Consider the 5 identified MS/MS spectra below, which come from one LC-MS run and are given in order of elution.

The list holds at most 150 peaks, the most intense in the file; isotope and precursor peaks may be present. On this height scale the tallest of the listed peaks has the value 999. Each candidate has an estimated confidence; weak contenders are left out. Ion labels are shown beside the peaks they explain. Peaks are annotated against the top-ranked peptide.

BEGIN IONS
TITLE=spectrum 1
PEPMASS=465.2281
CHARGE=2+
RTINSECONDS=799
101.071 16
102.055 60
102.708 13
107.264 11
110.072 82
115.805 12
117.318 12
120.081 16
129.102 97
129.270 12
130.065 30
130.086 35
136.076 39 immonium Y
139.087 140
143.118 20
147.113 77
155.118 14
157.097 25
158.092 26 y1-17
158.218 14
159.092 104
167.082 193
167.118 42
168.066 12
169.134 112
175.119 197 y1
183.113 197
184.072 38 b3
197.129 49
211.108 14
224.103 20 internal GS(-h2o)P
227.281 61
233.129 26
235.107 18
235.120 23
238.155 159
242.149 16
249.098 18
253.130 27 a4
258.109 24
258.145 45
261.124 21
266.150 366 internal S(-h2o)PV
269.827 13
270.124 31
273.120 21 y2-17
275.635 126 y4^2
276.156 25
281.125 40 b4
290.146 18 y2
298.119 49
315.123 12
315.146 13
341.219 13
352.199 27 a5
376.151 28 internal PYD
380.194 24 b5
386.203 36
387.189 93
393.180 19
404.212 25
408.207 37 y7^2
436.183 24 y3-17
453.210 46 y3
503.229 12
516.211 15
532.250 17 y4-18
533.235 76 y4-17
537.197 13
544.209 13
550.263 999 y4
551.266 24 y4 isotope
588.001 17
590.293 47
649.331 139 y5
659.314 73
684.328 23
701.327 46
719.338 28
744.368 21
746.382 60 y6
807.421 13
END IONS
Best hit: GGS(-h2o)PVPYDR 0.90
Bond coverage: 7 of 8

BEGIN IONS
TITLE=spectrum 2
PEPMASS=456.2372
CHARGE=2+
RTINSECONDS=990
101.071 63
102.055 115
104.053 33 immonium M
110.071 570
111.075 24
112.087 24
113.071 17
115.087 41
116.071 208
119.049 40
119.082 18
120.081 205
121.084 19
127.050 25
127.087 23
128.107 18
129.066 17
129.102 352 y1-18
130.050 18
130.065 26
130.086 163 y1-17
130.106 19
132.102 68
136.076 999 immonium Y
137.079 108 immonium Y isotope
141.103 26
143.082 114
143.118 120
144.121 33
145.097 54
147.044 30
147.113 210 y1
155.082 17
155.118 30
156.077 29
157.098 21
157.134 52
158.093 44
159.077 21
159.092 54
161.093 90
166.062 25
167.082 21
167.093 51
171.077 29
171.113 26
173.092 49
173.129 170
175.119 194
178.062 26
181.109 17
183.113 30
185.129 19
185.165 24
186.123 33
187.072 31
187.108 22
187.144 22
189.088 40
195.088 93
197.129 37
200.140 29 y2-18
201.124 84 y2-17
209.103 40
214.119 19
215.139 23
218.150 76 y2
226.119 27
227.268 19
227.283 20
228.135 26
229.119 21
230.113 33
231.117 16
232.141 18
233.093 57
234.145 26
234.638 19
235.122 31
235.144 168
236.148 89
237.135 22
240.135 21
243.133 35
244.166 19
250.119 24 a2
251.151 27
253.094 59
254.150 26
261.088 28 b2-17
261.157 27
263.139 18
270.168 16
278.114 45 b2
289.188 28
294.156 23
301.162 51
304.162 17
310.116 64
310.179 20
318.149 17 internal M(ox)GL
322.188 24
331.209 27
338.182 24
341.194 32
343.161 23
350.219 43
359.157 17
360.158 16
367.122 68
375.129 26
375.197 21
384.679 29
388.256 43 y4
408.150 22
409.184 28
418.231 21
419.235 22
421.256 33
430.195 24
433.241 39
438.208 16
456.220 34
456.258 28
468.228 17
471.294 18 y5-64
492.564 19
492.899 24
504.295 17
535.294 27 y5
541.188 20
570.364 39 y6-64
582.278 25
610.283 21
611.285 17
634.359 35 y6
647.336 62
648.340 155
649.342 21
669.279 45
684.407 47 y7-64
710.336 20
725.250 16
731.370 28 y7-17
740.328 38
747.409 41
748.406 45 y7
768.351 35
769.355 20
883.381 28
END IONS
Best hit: YNVM(ox)GLAK 0.95
Bond coverage: 6 of 7

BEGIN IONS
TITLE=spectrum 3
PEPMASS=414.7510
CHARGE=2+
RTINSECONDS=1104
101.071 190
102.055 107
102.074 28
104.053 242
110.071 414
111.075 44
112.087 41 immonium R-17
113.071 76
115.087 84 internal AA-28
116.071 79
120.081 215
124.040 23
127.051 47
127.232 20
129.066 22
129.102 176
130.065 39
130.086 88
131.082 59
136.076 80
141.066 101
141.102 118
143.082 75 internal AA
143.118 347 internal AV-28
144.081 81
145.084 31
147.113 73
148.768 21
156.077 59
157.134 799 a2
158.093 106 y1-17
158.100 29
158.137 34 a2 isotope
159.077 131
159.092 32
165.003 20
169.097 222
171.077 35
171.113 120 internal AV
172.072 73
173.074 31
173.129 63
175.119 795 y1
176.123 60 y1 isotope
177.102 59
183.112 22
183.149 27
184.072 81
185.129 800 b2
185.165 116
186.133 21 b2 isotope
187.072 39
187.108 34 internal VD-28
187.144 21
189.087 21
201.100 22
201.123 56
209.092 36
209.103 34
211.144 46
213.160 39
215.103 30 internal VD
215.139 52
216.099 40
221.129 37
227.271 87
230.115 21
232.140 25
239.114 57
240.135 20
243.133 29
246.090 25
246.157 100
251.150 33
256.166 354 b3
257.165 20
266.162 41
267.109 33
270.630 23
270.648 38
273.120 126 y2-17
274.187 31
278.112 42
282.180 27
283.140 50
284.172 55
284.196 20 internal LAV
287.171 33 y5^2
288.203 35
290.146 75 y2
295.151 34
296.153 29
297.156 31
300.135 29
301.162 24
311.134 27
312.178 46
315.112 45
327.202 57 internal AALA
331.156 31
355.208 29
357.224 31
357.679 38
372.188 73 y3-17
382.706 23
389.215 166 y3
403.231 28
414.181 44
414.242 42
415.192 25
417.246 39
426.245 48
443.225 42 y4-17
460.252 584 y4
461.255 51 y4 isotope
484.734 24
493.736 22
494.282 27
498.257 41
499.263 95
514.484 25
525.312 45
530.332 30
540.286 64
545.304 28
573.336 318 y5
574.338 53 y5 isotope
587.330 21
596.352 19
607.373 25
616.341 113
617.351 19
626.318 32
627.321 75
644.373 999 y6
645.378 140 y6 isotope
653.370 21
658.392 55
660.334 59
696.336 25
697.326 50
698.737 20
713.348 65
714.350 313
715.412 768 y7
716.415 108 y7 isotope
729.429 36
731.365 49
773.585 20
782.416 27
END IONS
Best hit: IAALAVDR 0.99
Bond coverage: 7 of 7

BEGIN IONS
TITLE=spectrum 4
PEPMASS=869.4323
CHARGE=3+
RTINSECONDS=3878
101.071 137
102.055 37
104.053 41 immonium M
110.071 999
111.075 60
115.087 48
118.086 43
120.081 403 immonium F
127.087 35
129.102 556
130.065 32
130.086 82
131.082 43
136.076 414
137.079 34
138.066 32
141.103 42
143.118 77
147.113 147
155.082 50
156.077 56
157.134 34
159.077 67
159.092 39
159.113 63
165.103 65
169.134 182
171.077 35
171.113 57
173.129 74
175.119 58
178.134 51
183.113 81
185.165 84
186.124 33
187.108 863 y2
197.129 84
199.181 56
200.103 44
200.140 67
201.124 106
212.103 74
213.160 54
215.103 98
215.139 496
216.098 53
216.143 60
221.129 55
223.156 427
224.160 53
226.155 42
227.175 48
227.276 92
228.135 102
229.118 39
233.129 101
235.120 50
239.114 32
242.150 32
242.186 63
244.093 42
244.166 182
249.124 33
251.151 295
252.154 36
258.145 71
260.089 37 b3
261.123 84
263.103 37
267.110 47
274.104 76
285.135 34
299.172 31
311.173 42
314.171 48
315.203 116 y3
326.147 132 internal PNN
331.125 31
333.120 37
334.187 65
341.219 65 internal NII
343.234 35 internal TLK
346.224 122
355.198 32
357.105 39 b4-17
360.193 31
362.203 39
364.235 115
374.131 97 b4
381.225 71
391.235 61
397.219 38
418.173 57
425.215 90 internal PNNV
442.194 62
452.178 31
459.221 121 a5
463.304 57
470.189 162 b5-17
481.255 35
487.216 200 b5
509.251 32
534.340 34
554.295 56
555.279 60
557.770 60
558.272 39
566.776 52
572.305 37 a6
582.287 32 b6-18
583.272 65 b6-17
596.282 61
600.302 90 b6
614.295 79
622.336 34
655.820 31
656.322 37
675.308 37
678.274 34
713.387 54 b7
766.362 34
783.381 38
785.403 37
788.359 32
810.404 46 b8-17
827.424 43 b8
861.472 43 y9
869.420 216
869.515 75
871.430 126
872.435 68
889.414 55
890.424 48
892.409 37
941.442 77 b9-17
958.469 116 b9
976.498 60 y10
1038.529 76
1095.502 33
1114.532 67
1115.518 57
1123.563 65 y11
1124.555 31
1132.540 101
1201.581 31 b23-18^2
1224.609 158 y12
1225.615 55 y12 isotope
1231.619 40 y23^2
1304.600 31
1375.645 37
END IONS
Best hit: SGDNIILNMPNNVTFDSSSATLKPA 0.99
Bond coverage: 14 of 24

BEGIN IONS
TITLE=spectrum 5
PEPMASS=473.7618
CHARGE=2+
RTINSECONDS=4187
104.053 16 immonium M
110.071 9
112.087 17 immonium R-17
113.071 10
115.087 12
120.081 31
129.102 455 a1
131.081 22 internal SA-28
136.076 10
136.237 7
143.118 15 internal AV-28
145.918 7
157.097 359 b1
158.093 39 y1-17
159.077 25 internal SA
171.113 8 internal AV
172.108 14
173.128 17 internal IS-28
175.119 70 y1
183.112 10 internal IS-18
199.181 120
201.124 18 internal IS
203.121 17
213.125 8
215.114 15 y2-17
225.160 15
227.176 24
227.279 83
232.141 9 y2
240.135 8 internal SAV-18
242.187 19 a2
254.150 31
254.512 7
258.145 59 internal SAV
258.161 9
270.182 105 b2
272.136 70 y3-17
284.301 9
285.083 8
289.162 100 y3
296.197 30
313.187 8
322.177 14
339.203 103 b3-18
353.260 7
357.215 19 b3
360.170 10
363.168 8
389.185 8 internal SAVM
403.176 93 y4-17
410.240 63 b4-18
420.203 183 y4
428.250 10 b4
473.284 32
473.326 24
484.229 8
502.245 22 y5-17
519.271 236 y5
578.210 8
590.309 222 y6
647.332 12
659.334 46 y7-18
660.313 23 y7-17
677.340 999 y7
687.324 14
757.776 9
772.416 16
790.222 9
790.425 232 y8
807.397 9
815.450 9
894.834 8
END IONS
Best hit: (carb)-LISAVMGGR 0.90
Bond coverage: 8 of 8

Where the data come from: Protein digestion was performed with trypsin. Fragmentation mode: HCD.